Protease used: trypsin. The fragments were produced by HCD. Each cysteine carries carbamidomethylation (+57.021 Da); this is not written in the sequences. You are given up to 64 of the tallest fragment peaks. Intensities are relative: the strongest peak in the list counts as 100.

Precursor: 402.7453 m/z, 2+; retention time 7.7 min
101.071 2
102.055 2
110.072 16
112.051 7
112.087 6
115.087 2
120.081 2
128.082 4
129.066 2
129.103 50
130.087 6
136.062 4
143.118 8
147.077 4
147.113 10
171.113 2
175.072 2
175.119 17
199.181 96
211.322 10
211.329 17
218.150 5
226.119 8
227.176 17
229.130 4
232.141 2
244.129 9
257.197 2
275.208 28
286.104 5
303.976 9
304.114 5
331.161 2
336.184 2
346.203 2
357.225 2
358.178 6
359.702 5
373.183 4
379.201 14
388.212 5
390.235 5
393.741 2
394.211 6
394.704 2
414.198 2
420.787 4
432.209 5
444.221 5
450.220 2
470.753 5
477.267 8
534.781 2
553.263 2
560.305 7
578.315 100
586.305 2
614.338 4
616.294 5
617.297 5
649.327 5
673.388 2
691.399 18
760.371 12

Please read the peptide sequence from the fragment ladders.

Since the precursor at m/z 402.7453 has charge 2+, its neutral mass is 803.476 Da.

The y series goes from the C-terminus, and its starting value is water plus a proton (19.018):
y1 147.113: +128.095 = K
y2 275.208: +128.095 = K
y3 390.235: +115.027 = D
y4 477.267: +87.032 = S
y5 578.315: +101.048 = T
y6 691.399: +113.084 = L/I
From the final y ion to the full peptide (MH+): 113.08 = L/I

With a calculated mass of 803.475 Da, LITSDKK is the matched peptide. Note that the steps do not separate L from I.

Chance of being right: 0.99
Assignments: 147.113 y1, 275.208 y2, 390.235 y3, 477.267 y4, 578.315 y5, 691.399 y6, 346.203 y6^2, 227.176 b2, 129.103 y1-H2O, 130.087 y1-NH3, 257.197 y2-H2O, 560.305 y5-H2O, 673.388 y6-H2O, 199.181 a2, 393.741 precursor-H2O^2, 244.129 int DK, 286.104 int TSD-H2O, 304.114 int TSD, 331.161 int SDK, 432.209 int TSDK